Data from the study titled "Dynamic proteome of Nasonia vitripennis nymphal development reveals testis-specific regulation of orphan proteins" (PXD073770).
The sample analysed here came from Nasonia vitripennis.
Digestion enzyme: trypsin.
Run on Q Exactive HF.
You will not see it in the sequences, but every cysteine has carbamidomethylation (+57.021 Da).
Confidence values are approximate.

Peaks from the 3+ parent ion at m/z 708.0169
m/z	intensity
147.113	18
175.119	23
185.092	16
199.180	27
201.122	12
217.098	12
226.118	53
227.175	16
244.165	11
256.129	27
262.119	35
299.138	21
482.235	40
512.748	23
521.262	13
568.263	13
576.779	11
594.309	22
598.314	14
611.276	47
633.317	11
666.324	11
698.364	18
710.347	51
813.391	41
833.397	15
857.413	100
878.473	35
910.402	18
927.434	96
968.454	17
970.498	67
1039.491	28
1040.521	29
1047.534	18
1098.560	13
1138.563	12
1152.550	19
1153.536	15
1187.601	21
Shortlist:
#1 RPMEIADNPQLFVEGYSR	confident
Modified residues: none | Formula: C93H144N26O29S | Calculated monoisotopic mass: 2121.0313 Da | Cleavages seen: 10 of 17 | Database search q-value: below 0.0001 | Source protein: Calpain-A (100119123, A0A7M7J1S0) | Species: Nasonia vitripennis | Observed mass: 2121.029 Da
Ion assignments: {"y(1)": 175.119, "y(4)": 482.235, "y(5)": 611.276, "y(6)": 710.347, "y(7)": 857.413, "y(8)": 970.498, "y(9)": 1098.560, "y(10)²⁺": 598.314, "b(6)": 698.364, "b(7)": 813.391, "b(8)": 927.434, "b(9)²⁺": 512.748, "b(10)": 1152.550, "b(10)²⁺": 576.779, "b(11)²⁺": 633.317, "b(8)-NH3": 910.402, "b(10)-NH3²⁺": 568.263, "int PQ": 226.118}